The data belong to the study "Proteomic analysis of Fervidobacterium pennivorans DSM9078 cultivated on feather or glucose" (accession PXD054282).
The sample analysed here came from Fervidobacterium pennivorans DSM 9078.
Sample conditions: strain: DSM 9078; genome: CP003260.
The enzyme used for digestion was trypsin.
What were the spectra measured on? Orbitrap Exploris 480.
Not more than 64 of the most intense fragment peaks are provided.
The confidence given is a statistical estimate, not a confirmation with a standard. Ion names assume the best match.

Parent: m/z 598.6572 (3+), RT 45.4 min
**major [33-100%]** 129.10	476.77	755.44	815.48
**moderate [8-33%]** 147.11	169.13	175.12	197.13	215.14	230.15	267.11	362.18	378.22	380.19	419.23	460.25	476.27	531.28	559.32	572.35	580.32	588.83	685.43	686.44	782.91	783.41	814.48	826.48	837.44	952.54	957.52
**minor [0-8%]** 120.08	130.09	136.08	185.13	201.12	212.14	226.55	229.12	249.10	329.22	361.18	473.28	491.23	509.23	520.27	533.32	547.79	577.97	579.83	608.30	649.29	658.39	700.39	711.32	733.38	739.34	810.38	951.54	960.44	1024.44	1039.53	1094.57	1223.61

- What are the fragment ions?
  175.12 y1, 361.18 y3, 460.25 y4, 559.32 y5, 658.39 y6, 755.44 y7, 378.22 y7^2+, 826.48 y8, 957.52 y9, 1094.57 y10, 547.79 y10^2+, 1223.61 y11, 733.38 y13^2+, 782.91 y14^2+, 230.15 b2, 329.22 b3, 700.39 b6, 837.44 b7, 419.23 b7^2+, 1039.53 b9, 520.27 b9^2+, 212.14 b2-H2O, 362.18 int. IEH-H2O, 380.19 int. IEH, 509.23 int. EIEH, 783.41 y14^2+ iso1

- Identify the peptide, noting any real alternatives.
  TKVEIEHMAPVVVGER
Match confidence: 0.99